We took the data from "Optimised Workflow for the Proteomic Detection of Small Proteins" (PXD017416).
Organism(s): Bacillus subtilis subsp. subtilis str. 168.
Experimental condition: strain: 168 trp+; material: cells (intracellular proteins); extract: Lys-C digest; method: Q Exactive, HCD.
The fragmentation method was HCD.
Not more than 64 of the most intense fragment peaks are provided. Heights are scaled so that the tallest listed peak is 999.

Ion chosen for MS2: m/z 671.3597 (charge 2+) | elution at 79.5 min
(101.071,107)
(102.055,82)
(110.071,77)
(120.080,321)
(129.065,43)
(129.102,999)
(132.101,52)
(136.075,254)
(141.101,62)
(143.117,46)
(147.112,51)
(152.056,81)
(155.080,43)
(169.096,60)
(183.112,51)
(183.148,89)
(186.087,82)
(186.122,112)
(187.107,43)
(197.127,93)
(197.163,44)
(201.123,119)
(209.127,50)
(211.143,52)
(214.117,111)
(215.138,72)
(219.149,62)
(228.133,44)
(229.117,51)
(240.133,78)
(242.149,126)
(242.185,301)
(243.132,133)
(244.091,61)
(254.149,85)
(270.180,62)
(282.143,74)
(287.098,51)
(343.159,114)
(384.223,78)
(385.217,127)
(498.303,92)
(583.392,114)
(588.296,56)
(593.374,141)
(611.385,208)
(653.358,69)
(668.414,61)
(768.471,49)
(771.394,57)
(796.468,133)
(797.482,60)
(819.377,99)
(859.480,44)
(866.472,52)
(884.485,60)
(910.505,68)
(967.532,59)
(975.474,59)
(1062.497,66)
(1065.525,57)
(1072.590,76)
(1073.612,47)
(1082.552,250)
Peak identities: 1082.55 (b10) | 611.39 (b5) | 593.37 (b5-H2O) | 796.47 (b7) | 243.13 (y2-NH3) | 385.22 (b3) | 242.15 (y2-H2O) | 201.12 (a2) | 583.39 (a5) | 101.07 (Imm-Q) | 498.30 (b4) | 102.06 (a1) | 910.51 (b8) | 668.41 (b6) | 967.53 (b9) | 1065.53 (b10-NH3) | 132.10 (y1) | 287.10 (int(NGD)) | 229.12 (b2) | 768.47 (a7)
Plausible peptides:
1. EVRLIGQNGDQL: confident
Theoretical neutral mass: 1340.7048 Da
Precursor mass error: +0.0 ppm
Intensity explained: 31%
Backbone bonds with an ion: 10 of 11
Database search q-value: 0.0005
Source protein: Translation initiation factor IF-3 (infC, P55872)
Taxon: Bacillus subtilis